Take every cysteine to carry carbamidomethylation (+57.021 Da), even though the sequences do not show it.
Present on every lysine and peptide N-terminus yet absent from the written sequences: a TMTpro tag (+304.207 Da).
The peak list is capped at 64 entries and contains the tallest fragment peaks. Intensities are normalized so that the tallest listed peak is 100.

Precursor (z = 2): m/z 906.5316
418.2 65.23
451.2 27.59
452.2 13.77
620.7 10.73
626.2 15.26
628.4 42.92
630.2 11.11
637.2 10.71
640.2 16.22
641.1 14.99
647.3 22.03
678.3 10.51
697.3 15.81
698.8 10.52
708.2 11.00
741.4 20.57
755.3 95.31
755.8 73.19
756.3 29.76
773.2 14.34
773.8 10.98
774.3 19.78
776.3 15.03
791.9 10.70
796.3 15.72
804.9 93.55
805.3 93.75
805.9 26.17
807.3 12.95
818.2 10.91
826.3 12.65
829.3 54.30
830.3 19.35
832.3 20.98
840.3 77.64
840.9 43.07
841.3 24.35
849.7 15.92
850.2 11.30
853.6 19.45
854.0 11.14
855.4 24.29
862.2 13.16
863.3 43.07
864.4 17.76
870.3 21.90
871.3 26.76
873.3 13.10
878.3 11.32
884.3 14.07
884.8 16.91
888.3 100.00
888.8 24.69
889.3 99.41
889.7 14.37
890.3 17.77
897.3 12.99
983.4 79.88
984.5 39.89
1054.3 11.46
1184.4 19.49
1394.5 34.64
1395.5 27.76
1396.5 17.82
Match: LPILNQPSTQIVAN, 75%
Assigned peaks:
418.2	b1
628.4	b3
741.4	b4
829.3	y8
830.3	y8 isotope
855.4	b5
897.3	precursor-18^2+
983.4	b6
984.5	b6 isotope
1184.4	y11
1394.5	y13
1395.5	y13 isotope

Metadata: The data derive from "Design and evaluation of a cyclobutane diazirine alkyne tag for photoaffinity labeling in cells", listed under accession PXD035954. The origin of the sample is Homo sapiens. The peptides result from digestion with trypsin. The measurements used Orbitrap Fusion Lumos as the mass spectrometer and CID for fragmentation. MS2 resolution: low (0.5 m/z tolerance).